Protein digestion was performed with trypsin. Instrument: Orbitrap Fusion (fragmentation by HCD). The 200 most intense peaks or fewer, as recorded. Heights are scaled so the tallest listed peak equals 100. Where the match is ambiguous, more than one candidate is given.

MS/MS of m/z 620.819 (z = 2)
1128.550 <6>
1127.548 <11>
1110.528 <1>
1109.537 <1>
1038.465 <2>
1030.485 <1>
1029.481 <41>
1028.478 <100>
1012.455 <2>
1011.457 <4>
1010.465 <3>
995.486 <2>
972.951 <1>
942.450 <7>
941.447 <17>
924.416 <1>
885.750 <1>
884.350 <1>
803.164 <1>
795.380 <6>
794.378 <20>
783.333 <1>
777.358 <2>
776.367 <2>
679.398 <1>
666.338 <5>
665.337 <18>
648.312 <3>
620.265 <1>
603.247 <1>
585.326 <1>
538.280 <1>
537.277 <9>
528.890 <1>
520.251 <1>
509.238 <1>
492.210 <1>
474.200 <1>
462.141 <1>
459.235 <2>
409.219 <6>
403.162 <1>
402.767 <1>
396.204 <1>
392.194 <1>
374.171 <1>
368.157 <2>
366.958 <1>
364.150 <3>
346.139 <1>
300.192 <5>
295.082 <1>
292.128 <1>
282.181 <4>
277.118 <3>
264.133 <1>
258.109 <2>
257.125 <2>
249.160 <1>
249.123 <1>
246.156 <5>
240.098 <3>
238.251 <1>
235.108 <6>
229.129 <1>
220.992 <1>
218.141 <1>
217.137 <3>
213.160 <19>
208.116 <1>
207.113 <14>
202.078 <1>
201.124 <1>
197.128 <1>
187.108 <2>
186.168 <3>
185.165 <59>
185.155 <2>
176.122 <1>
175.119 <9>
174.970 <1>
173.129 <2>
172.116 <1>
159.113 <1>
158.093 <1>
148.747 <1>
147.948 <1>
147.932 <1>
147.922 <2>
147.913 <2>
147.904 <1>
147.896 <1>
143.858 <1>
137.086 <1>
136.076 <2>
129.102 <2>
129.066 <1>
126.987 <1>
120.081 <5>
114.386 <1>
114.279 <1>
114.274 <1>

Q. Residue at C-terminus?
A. Arginine, R.

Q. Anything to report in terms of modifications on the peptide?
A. None.

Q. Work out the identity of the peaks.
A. 175.119 = y1+, 246.156 = y2+, 409.219 = y3+, 537.277 = y4+, 665.337 = y5+, 794.378 = y6+, 941.447 = y7+, 1028.478 = y8+, 1127.548 = y9+, 213.160 = b2+, 300.192 = b3+, 995.486 = b8+, 158.093 = y1-NH3+, 229.129 = y2-NH3+, 392.194 = y3-NH3+, 520.251 = y4-NH3+, 648.312 = y5-NH3+, 776.367 = y6-H2O+, 777.358 = y6-NH3+, 924.416 = y7-NH3+, 1010.465 = y8-H2O+, 1011.457 = y8-NH3+, 1109.537 = y9-H2O+, 1110.528 = y9-NH3+, 282.181 = b3-H2O+, 185.165 = a2+, 159.113 = int VS-CO, 187.108 = int VS, 207.113 = int SF-CO, 235.108 = int SF, 240.098 = int EQ-H2O, 249.123 = int FE-CO, 257.125 = int QQ, 258.109 = int EQ, 264.133 = int QY-CO, 277.118 = int FE, 292.128 = int QY, 346.139 = int SFE-H2O, 364.150 = int SFE, 492.210 = int SFEQ, 120.081 = Imm-F, 136.076 = Imm-Y, 176.122 = y1+ iso1, 186.168 = a2+ iso1, 208.116 = int SF-CO iso1, 538.280 = y4+ iso1, 666.338 = y5+ iso1, 795.380 = y6+ iso1, 942.450 = y7+ iso1, 1012.455 = y8-NH3+ iso1, 1029.481 = y8+ iso1, 1030.485 = y8+ iso2, 1128.550 = y9+ iso1

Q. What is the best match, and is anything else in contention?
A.
* IVSFEQQYAR	high

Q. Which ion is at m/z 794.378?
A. Peak at m/z 794.378, assigned y6+: the last 6 residues (EQQYAR), charge 1+.

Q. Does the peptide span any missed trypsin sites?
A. None.

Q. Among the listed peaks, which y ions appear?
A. y1, y2, y3, y4, y5, y6, y7, y8 and y9.

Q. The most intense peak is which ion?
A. m/z 1028.478 = y8+; the last 8 residues (SFEQQYAR), charge 1+.